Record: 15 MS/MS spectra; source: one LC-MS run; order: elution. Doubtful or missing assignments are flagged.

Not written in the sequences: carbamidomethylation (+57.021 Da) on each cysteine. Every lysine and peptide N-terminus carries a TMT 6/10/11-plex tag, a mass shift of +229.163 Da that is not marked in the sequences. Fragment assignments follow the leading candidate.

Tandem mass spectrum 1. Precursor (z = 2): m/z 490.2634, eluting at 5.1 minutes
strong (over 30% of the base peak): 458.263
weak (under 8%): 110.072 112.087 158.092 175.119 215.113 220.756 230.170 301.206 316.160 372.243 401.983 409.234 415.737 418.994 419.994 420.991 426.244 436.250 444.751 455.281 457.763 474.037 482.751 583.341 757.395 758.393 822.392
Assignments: y1 at 175.119, b1 at 301.206, b2 at 372.243, y1-NH3 at 158.092, y2-NH3 at 215.113, y3-NH3 at 316.160, b3-CH4SO at 455.281, b4-CH4SO at 583.341, parent-CH4SO²⁺ at 458.263, immonium R-NH3 at 112.087, intact tag at 230.170
Proposed sequence: AAM(+15.99)QTGR, probability 90%
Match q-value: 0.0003
Measured neutral mass: 978.512 Da

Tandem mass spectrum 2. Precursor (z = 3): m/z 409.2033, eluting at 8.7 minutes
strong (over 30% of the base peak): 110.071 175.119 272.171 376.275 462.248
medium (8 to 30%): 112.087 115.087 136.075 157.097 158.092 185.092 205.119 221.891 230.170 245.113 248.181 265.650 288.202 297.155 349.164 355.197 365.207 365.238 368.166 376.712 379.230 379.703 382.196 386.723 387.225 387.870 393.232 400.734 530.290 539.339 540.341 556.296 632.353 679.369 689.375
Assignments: y1 at 175.119, y2 at 272.171, y3²⁺ at 205.119, b1 at 393.232, b2 at 556.296, y1-NH3 at 158.092, a1 at 365.238, parent-CH4SO³⁺ at 387.870, int(NHP) at 349.164, immonium H at 110.071, immonium R-NH3 at 112.087, immonium Y at 136.075, intact tag at 230.170
Proposed sequence: YYM(+15.99)NHPR, probability 95%
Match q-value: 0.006
Measured neutral mass: 1224.588 Da

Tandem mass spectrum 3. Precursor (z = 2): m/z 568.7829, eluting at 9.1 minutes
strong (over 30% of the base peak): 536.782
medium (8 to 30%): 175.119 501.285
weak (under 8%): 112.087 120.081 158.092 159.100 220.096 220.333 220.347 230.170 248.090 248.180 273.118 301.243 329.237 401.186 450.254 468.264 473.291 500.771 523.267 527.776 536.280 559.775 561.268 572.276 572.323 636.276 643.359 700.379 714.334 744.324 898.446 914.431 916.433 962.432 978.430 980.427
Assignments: y1 at 175.119, y6 at 636.276, b1 at 329.237, b3 at 501.285, b4 at 572.323, b5 at 643.359, b6 at 700.379, y1-NH3 at 158.092, y2-NH3 at 273.118, y6-CH4SO at 572.276, y8-CH4SO at 744.324, b8-CH4SO at 898.446, a1 at 301.243, a3 at 473.291, parent-CH4SO²⁺ at 536.782, parent-H2O²⁺ at 559.775, immonium R-NH3 at 112.087, intact tag at 230.170
Proposed sequence: VGDAAGM(+15.99)DR, probability 99%
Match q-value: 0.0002
Measured neutral mass: 1135.551 Da

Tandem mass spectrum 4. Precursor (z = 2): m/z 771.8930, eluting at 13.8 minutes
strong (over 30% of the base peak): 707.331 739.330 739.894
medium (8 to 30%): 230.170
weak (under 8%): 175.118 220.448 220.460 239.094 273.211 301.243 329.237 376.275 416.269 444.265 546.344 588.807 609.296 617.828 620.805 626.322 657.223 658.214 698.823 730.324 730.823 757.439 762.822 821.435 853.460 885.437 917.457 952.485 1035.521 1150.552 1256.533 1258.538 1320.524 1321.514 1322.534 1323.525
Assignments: y1 at 175.118, y5 at 626.322, y8 at 952.485, b1 at 329.237, b2 at 444.265, b6 at 917.457, y5-NH3 at 609.296, y9-CH4SO at 1035.521, y10-CH4SO at 1150.552, b6-CH4SO at 853.460, a1 at 301.243, a2 at 416.269, parent-CH4SO²⁺ at 739.894, intact tag at 230.170
Proposed sequence: VDM(+15.99)PTQPPQER, probability 90%
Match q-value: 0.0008
Measured neutral mass: 1541.771 Da

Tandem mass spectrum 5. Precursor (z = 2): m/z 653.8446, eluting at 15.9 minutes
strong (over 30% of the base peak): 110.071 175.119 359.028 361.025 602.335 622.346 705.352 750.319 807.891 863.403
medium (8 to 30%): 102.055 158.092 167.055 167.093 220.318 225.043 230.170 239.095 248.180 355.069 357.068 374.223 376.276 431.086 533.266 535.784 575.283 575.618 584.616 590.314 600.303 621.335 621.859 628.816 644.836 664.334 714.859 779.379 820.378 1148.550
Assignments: y1 at 175.119, y5 at 533.266, y7 at 705.352, y8 at 820.378, b2 at 374.223, b4 at 602.335, y1-NH3 at 158.092, parent-H2O²⁺ at 644.836, intact tag at 230.170
Proposed sequence: GSLDTAGVSDR, probability 99%
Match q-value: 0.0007
Measured neutral mass: 1305.675 Da

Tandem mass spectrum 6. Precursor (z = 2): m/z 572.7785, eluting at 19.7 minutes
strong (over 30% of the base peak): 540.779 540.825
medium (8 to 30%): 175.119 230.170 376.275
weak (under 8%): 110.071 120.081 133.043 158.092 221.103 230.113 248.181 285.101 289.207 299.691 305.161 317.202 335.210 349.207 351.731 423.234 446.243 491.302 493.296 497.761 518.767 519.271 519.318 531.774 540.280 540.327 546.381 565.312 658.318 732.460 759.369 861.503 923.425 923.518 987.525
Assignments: y1 at 175.119, y3 at 423.234, b1 at 317.202, b2 at 446.243, y1-NH3 at 158.092, y2-NH3 at 305.161, b5-CH4SO at 759.369, a1 at 289.207, parent-CH4SO²⁺ at 540.779, immonium F at 120.081, intact tag at 230.170
Proposed sequence: SEM(+15.99)ETFR, probability 90%
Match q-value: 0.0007
Measured neutral mass: 1143.542 Da

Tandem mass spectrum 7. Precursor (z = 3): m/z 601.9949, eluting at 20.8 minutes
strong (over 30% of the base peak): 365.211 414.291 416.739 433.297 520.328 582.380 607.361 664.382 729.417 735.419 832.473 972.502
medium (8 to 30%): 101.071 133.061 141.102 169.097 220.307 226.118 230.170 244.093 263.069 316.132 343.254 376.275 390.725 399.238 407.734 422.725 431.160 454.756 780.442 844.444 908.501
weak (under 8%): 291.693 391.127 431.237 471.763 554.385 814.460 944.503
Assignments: y1 at 376.275, y2 at 433.297, y3 at 520.328, y4 at 607.361, y5 at 664.382, y6 at 735.419, y7 at 832.473, y7²⁺ at 416.739, b1 at 343.254, b2 at 414.291, b4 at 582.380, b5 at 729.417, b6 at 844.444, b7 at 972.502, y7-H2O at 814.460, y7-H2O²⁺ at 407.734, y8-H2O²⁺ at 471.763, b6-CH4SO at 780.442, b7-CH4SO at 908.501, a4 at 554.385, a7 at 944.503, int(AP-CO) at 141.102, int(AP) at 169.097, int(QP) at 226.118, int(DQ) at 244.093, int(M(+15.99)D) at 263.069, int(PAM(+15.99)) at 316.132, int(M(+15.99)DQ) at 391.127, int(PAM(+15.99)D) at 431.160, immonium Q at 101.071, intact tag at 230.170
Proposed sequence: IAPAM(+15.99)DQPAGSSGK, probability 99%
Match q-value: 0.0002
Measured neutral mass: 1802.963 Da

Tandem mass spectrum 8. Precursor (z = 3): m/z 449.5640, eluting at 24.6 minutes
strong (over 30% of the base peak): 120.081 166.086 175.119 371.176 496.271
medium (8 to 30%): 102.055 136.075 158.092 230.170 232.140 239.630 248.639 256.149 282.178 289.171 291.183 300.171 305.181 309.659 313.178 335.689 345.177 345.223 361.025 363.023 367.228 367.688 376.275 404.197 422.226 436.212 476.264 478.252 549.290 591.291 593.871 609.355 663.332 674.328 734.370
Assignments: y1 at 175.119, y2 at 232.140, y3 at 345.223, y4 at 476.264, y5 at 591.291, b1 at 367.228, b2 at 496.271, b2²⁺ at 248.639, b3 at 609.355, b3²⁺ at 305.181, b5²⁺ at 436.212, y1-NH3 at 158.092, y6-CH4SO at 674.328, immonium E at 102.055, intact tag at 230.170
Proposed sequence: HELM(+15.99)DMLGR, probability 99%
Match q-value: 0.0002
Measured neutral mass: 1345.670 Da

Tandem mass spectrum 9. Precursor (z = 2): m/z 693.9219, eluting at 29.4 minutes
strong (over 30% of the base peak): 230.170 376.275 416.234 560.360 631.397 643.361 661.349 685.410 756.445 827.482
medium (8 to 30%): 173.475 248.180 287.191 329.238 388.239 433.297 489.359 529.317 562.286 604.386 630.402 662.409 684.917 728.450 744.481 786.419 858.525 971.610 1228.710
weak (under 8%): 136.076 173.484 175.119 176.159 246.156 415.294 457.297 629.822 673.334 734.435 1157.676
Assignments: y1 at 376.275, y3 at 560.360, y4 at 631.397, y5 at 744.481, y6 at 858.525, y7 at 971.610, b1 at 287.191, b2 at 416.234, b3 at 529.317, b4 at 643.361, b5 at 756.445, b6 at 827.482, a2 at 388.239, a5 at 728.450, parent-H2O²⁺ at 684.917, parent-NH3²⁺ at 685.410, intact tag at 230.170
Proposed sequence: GELNIAPSK, probability 99%
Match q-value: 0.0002
Measured neutral mass: 1385.829 Da

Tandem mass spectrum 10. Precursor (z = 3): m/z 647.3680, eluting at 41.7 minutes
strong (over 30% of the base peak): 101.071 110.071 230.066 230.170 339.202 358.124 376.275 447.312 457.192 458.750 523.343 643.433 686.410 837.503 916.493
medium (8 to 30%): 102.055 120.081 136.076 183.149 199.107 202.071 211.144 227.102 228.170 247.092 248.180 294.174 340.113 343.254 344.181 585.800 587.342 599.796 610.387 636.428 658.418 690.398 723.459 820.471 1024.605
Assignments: y1 at 376.275, y2 at 447.312, y4 at 690.398, y6 at 916.493, y6²⁺ at 458.750, b1 at 343.254, b3 at 587.342, b4 at 686.410, b7 at 1024.605, b3-CH4SO at 523.343, a4 at 658.418, int(PLQ) at 339.202, immonium Q at 101.071, immonium E at 102.055, intact tag at 230.170
Proposed sequence: LPM(+15.99)VPLQPENEAK, probability 99%
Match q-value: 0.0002
Measured neutral mass: 1939.082 Da

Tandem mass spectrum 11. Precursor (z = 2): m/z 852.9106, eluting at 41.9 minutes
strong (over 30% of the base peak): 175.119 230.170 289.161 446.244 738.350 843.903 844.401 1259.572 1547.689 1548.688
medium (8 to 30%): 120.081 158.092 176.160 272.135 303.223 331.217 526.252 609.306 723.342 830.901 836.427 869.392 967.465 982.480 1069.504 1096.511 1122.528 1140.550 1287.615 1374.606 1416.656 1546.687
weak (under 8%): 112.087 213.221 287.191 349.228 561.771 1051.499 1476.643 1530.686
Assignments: y1 at 175.119, y2 at 289.161, y6 at 723.342, y7 at 836.427, y8 at 967.465, y9 at 1096.511, y10 at 1259.572, y11 at 1374.606, b1 at 331.217, b2 at 446.244, b3 at 609.306, b4 at 738.350, b5 at 869.392, b6 at 982.480, b7 at 1069.504, b8 at 1140.550, b9 at 1287.615, b10 at 1416.656, b11 at 1530.686, y1-NH3 at 158.092, y2-NH3 at 272.135, b7-H2O at 1051.499, b8-H2O at 1122.528, a1 at 303.223, parent-H2O²⁺ at 843.903, parent-NH3²⁺ at 844.401, immonium R-NH3 at 112.087, immonium F at 120.081, intact tag at 230.170
Proposed sequence: TDYEMLSAFENR, probability 99%
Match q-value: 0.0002
Measured neutral mass: 1703.807 Da

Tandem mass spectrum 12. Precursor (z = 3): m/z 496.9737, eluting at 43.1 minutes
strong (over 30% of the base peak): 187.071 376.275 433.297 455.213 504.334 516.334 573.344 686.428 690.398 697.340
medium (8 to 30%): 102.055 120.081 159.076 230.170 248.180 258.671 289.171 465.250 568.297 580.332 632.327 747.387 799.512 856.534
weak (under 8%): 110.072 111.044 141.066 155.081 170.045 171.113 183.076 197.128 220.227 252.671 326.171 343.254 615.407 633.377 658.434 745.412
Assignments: y1 at 376.275, y2 at 433.297, y3 at 504.334, y3²⁺ at 252.671, y4 at 633.377, y5 at 690.398, b1 at 343.254, b3 at 573.344, b4 at 686.428, b5 at 799.512, b6 at 856.534, a4 at 658.434, int(GE-CO) at 159.076, int(IG) at 171.113, int(GE) at 187.071, immonium E at 102.055, intact tag at 230.170
Proposed sequence: LTEIIGEAGK, probability 99%
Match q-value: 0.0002
Measured neutral mass: 1487.899 Da

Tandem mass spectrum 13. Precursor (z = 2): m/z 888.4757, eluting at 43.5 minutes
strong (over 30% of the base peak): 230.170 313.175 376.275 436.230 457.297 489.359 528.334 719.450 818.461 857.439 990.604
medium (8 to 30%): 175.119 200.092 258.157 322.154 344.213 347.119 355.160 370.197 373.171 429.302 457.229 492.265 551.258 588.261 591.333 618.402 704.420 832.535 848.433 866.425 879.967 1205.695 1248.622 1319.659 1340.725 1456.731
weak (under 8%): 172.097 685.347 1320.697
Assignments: y1 at 175.119, y3 at 436.230, y4 at 551.258, y11 at 1248.622, y12 at 1319.659, b1 at 344.213, b2 at 457.297, b3 at 528.334, b11 at 1340.725, a2 at 429.302, parent-NH3²⁺ at 879.967, intact tag at 230.170
Proposed sequence: NLAPGLSTLEDFNR, probability 90%
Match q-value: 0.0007
Measured neutral mass: 1774.937 Da

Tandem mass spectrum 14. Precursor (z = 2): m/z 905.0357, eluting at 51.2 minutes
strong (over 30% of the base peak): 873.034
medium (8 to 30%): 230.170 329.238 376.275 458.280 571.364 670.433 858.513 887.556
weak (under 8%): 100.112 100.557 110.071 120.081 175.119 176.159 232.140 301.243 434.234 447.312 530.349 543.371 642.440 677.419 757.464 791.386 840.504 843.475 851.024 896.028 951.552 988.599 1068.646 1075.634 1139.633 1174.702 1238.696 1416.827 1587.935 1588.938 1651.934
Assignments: y1 at 376.275, y2 at 447.312, y6 at 951.552, y8 at 1139.633, y9 at 1238.696, b1 at 329.238, b2 at 458.280, b3 at 571.364, b4 at 670.433, b5 at 757.464, b6 at 858.513, b8 at 1068.646, y3-CH4SO at 530.349, y4-CH4SO at 677.419, y6-CH4SO at 887.556, y7-CH4SO at 988.599, y8-CH4SO at 1075.634, y9-CH4SO at 1174.702, y11-CH4SO at 1416.827, b6-H2O at 840.504, a1 at 301.243, a3 at 543.371, a4 at 642.440, parent-CH4SO²⁺ at 873.034, parent-H2O²⁺ at 896.028, immonium F at 120.081, intact tag at 230.170
Proposed sequence: VELVSTPLFM(+15.99)AK, probability 99%
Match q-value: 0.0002
Measured neutral mass: 1808.057 Da

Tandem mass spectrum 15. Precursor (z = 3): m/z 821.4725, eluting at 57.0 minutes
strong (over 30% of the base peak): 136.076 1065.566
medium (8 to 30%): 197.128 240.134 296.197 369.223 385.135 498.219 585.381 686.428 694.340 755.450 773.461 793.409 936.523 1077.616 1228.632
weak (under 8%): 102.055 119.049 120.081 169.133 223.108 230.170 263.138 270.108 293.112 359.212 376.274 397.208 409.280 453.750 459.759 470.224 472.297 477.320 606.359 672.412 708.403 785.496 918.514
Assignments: y10 at 1077.616, b4 at 672.412, b5 at 785.496, immonium E at 102.055, immonium F at 120.081, intact tag at 230.170
Proposed sequence: SLLELPEFGGLPALQTALAHR, probability 60%; else none of these, probability 40%
Measured neutral mass: 2461.396 Da

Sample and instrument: Organism: Oceanidesulfovibrio marinus. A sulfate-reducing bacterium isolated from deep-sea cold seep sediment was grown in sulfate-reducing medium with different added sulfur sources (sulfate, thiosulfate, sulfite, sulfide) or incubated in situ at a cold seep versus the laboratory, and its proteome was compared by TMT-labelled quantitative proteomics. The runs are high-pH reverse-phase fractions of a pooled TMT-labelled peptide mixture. The sample: run type: fraction series; strain: CS1; material: cells. The digestion used trypsin. Fragmentation: HCD; instrument: Q Exactive Plus.